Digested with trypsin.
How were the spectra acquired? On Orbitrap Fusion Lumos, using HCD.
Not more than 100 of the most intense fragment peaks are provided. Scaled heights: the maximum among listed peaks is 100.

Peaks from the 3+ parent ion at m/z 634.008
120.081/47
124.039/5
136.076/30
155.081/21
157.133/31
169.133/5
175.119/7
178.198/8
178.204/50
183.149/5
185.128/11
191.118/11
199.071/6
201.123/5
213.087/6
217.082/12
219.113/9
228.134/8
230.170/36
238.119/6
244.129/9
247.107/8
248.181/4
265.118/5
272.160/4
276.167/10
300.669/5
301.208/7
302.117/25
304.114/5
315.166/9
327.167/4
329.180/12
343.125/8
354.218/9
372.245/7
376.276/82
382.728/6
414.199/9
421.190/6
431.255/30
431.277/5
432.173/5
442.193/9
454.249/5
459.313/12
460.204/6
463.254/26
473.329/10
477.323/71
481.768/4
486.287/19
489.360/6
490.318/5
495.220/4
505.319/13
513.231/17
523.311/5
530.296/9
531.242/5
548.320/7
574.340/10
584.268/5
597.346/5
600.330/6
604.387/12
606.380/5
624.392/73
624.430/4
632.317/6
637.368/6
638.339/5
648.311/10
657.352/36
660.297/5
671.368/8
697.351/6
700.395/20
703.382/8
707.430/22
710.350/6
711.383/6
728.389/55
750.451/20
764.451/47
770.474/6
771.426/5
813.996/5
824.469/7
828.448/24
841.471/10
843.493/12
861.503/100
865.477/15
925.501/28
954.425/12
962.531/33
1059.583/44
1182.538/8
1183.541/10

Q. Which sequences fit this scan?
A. AISESGVAFIPGM(ox)FTK(tmt)
Probability correct: 0.99
Also possible: none found

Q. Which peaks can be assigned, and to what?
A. imm(F) at 120.081, a2 at 157.133, b2 at 185.128, internal GVA at 228.134, cleaved tag at 230.170, internal SGV at 244.129, b3 at 272.160, internal PGM(ox) at 302.117, internal SES at 304.114, internal SGVA at 315.166, y1 at 376.276, y6-CH4SO^2 at 431.255, y6-H2O^2 at 454.249, y2-H2O at 459.313, y6^2 at 463.254, y2 at 477.323, y3-H2O at 606.380, y3 at 624.392, b8-H2O at 697.351, y4-CH4SO at 707.430, y5-CH4SO at 764.451, y4 at 771.426, y5 at 828.448, y6-CH4SO at 861.503, y6 at 925.501